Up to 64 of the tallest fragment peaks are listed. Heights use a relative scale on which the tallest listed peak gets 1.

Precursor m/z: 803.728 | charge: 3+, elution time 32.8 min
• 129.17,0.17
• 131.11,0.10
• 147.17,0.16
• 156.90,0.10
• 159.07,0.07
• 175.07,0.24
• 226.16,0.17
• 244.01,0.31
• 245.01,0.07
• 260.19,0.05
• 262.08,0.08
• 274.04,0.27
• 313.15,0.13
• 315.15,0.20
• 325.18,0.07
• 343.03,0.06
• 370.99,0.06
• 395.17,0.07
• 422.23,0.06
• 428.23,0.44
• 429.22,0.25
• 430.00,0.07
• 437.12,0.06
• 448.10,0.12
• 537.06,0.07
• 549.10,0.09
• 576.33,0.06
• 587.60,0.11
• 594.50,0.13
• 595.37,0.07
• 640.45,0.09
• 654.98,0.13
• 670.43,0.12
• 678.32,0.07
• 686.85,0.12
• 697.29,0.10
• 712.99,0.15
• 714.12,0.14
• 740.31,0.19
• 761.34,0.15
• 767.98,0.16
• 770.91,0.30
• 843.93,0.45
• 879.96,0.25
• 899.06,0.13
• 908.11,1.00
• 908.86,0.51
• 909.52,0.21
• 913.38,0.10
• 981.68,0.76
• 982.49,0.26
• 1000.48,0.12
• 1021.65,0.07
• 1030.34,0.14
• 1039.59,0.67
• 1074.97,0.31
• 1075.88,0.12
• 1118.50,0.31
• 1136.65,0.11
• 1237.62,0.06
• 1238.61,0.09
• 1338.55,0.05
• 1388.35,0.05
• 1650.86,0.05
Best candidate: SSSADFGAFNSTTHSTAPSKPALK
Match probability: 0.99
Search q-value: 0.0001
Observed mass: 2408.162 Da
Order not shown by the fragments: A4-D5, F9-S11, H14-A17, P18-K20, P21-A22
Interpreted peaks: y1 147.17 | y2 260.19 | y4 428.23 | y7++ 370.99 | y11 1136.65 | y12 1237.62 | y13 1338.55 | y16++ 843.93 | y17++ 879.96 | y18++ 908.11 | y19++ 981.68 | y19+++ 654.98 | y21++ 1074.97 | y22++ 1118.50 | b2 175.07 | b3 262.08 | b5 448.10 | y1-H2O 129.17 | y3-H2O 313.15 | y15-H2O++ 761.34 | y18-H2O++ 899.06 | b2-H2O 156.90 | b3-H2O 244.01 | b4-H2O 315.15 | b14-NH3++ or b14-H2O++ 697.29 | y7 or b15-H2O++ 740.31

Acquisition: This one is from Xenopus laevis. Sample details: material: egg extract; extract: biotinylated H3.3 N-terminal tail peptide pull-down, streptavidin beads. The proteins underwent trypsin digestion. Which instrument and fragmentation? Orbitrap Fusion and HCD. Fragment masses are of low resolution, good to about 0.5 m/z.